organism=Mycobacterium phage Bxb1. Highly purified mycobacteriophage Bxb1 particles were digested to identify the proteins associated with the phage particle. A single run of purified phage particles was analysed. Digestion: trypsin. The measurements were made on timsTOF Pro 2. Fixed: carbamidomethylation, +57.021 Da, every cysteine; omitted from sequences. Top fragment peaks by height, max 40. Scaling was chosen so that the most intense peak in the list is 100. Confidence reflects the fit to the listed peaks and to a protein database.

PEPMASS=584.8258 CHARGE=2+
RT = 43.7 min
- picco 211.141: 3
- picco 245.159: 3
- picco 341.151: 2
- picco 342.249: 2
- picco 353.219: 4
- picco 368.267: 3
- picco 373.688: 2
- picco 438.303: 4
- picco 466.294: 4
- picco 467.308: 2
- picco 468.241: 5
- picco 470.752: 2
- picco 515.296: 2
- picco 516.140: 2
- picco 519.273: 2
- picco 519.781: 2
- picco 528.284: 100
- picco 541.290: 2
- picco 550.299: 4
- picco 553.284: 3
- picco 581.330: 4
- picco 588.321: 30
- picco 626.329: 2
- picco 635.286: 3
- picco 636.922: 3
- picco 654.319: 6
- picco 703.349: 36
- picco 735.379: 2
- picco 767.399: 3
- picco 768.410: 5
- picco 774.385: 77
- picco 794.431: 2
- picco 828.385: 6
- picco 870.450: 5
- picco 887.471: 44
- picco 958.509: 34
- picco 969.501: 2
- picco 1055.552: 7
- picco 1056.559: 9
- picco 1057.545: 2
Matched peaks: {"y_4": 588.321, "y_5": 703.349, "y_6": 774.385, "y_7": 887.471, "y_8": 958.509, "y_9": 1055.552, "y_9²⁺": 528.284, "b_2": 211.141, "b_5": 466.294, "b_6": 581.330, "b_7": 767.399, "y_7-NH3": 870.450, "y_8-H2O²⁺": 470.752, "y_9-H2O²⁺": 519.273, "y_9-NH3²⁺": 519.781, "a_5": 438.303, "PAIA internal": 353.219, "PAIAD internal": 468.241, "PAIADW internal": 654.319}
Proposed peptide: LPAIADWINR
Confidence: almost certain
Monoisotopic mass: 1167.6400 Da | Error: -2.6 ppm | Explained intensity: 85% | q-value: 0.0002 | Protein match: Tapemeasure protein (22, Q9B099) | Protein positions: 254-263 | Order not fixed by the main ion series: I8-R10